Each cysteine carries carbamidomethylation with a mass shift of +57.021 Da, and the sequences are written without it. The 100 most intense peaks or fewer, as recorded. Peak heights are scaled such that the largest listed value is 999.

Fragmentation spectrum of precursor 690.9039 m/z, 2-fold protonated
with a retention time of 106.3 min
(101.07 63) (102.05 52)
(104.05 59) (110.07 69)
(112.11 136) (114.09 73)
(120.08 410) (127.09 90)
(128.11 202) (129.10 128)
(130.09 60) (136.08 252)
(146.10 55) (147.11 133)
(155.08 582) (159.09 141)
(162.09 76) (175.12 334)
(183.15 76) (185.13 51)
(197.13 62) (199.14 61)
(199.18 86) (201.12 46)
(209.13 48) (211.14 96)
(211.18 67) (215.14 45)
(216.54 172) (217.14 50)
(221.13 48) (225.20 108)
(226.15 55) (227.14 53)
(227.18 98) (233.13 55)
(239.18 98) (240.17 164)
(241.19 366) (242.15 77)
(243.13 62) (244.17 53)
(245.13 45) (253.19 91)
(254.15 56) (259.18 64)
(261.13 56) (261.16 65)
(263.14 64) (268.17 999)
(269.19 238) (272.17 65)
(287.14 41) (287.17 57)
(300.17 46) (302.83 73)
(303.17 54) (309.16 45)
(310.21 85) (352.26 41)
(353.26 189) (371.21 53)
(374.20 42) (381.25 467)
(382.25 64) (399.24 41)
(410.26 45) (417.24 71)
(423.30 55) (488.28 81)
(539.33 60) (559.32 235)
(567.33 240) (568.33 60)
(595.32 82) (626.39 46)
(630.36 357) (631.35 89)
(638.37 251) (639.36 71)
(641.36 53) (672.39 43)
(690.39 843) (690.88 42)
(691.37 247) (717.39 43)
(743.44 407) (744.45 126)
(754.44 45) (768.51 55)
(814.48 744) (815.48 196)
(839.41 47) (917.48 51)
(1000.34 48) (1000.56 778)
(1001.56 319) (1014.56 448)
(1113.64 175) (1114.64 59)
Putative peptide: (+26)-AGLLWALAAALER
Est. probability: 90%
Runners-up: nothing close
Monoisotopic mass: 1379.7925 Da; Mass error: +0.5 ppm; Explained intensity: 54%; Organism: Mus musculus; Order taken from the database: A1-G2, L11-E12
Assignments: 268.17 b3, 1000.56 y9, 814.48 y8, 155.08 b2, 381.25 b4, 743.44 y7, 630.36 y6, 175.12 y1, 1001.56 y9 isotope, 638.37 b6, 567.33 b5, 559.32 y5, 815.48 y8 isotope, 353.26 a4, 1113.64 y10, 240.17 a3, 159.09 imm(W), 744.45 y7 isotope, 227.18 int LL, 127.09 a2, 631.35 y6 isotope, 199.18 int LL-28, 488.28 y4, 639.36 b6 isotope, 417.24 y3, 382.25 b4 isotope, 243.13 int LE, 539.33 a5, 568.33 b5 isotope, 1114.64 y10 isotope, 371.21 int LWA, 102.05 imm(E), 185.13 int AL, 215.14 int LE-28, 287.14 y2-17, 399.24 y3-18

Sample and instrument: Sampled organism(s): Mus musculus. For digestion, trypsin was used. Fragmented using HCD.